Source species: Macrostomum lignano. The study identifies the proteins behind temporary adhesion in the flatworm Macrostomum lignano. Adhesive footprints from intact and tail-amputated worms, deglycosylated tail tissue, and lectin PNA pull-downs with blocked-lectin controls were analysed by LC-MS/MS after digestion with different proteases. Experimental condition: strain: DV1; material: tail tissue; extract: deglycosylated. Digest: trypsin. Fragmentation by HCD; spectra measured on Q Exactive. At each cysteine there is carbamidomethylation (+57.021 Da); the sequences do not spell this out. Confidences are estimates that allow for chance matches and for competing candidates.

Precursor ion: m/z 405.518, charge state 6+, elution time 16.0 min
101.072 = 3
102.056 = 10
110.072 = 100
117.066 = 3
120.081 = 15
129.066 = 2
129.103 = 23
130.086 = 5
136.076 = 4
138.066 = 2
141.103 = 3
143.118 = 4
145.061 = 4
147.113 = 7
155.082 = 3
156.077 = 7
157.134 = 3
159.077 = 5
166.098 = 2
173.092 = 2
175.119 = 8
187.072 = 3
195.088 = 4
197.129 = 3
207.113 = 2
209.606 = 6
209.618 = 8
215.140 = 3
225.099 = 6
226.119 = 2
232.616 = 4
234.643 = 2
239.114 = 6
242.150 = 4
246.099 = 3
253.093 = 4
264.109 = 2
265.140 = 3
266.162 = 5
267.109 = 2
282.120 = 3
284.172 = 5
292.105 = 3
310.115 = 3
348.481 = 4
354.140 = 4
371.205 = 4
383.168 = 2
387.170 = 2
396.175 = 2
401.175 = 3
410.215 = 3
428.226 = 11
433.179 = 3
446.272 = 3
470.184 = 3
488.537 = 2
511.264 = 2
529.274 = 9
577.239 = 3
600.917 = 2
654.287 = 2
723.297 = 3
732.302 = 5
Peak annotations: 147.113 is y1, 284.172 is y2, 371.205 is y3, 428.226 is y4, 529.274 is y5, 265.140 is y5 2+, 239.114 is b2, 354.140 is b3, 654.287 is b6, 396.175 is b7 2+, 348.481 is b9 3+, 401.175 is b11 3+, 732.302 is b13 2+, 488.537 is b13 3+, 577.239 is b15 3+, 600.917 is b16 3+, 129.103 is y1-H2O, 130.086 is y1-NH3, 266.162 is y2-H2O, 410.215 is y4-H2O, 511.264 is y5-H2O, 232.616 is b4-H2O 2+, 387.170 is b7-H2O 2+, 723.297 is b13-H2O 2+, 117.066 is int. GS-CO, 145.061 is int. GS, 159.077 is int. AS, 187.072 is int. DA, 195.088 is int. GH, 225.099 is int. SH, 253.093 is int. HD, 264.109 is int. GSH-H2O, 267.109 is int. HE, 282.120 is int. GSH, 310.115 is int. DGH, 383.168 is int. TGSH, 102.056 is immonium E, 110.072 is immonium H, 120.081 is immonium F
Peptide call: HTDKDGHHDASFDHEAVTGSHK - secure
Modified residues: none
Formula: C101H146N34O37
Monoisotopic mass: 2427.0588 Da
Explained intensity: 76%
Backbone bonds with an ion: 14 of 21
Protein: Reticulocalbin-3 (BOX15_Mlig024316g1, A0A267GP25)
Neutral mass: 2427.064 Da
Residues the ladder does not order: H1-T2, K4-G6, H8-D9, A10-S11, F12-D13, H14-E15